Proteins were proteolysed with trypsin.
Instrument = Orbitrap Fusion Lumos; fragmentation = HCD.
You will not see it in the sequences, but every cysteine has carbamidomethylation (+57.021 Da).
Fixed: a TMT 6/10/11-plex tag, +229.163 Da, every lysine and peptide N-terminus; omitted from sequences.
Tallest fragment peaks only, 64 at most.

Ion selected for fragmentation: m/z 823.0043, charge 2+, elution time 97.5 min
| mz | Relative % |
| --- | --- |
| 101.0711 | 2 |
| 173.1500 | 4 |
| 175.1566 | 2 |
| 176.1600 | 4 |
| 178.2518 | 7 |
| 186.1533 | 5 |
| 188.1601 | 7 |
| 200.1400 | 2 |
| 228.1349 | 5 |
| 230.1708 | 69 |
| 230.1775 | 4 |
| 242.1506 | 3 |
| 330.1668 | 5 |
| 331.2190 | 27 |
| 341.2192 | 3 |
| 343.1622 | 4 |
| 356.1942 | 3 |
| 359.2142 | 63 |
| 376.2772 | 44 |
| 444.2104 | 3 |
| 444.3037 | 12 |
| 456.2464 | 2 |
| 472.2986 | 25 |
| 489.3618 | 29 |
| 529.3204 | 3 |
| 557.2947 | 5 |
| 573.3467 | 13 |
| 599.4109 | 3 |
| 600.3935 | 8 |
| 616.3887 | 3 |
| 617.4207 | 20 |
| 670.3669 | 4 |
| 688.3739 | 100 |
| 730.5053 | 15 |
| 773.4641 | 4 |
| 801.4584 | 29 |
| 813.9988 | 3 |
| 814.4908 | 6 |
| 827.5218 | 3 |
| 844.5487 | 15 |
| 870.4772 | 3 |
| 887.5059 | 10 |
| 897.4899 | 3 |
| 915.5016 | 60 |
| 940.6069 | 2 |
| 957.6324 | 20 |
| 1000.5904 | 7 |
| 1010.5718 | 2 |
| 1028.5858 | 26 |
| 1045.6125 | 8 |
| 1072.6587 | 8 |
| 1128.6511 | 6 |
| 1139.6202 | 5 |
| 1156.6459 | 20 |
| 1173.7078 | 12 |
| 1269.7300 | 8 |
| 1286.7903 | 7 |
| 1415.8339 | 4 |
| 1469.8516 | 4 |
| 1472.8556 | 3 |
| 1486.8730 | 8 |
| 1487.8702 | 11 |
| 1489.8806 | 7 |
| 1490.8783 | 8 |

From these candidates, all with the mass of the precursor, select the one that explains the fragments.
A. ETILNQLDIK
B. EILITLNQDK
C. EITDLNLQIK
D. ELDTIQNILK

C, which is EITDLNLQIK.

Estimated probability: 99%
Fragment ions: immonium Q 101.0711 | internal-LN-CO 200.1400 | internal-LN 228.1349 | cleaved tag 230.1708 | internal-LQ 242.1506 | internal-ITD 330.1668 | a1+ 331.2190 | internal-LNL 341.2192 | internal-DLN 343.1622 | internal-NLQ 356.1942 | b1+ 359.2142 | y1+ 376.2772 | internal-TDLN 444.2104 | a2+ 444.3037 | internal-DLNL 456.2464 | b2+ 472.2986 | y2+ 489.3618 | b3+ 573.3467 | y3-H2O+ 599.4109 | y3-NH3+ 600.3935 | y3+ 617.4207 | b4-H2O+ 670.3669 | b4+ 688.3739 | y4+ 730.5053 | a5+ 773.4641 | b5+ 801.4584 | precursor-H2O++ 813.9988 | precursor-NH3++ 814.4908 | y5-NH3+ 827.5218 | y5+ 844.5487 | a6+ 887.5059 | b6-H2O+ 897.4899 | b6+ 915.5016 | y6-NH3+ 940.6069 | y6+ 957.6324 | a7+ 1000.5904 | b7-H2O+ 1010.5718 | b7+ 1028.5858 | y7+ 1072.6587 | a8+ 1128.6511 | b8-NH3+ 1139.6202 | b8+ 1156.6459 | y8+ 1173.7078 | b9+ 1269.7300 | y9+ 1286.7903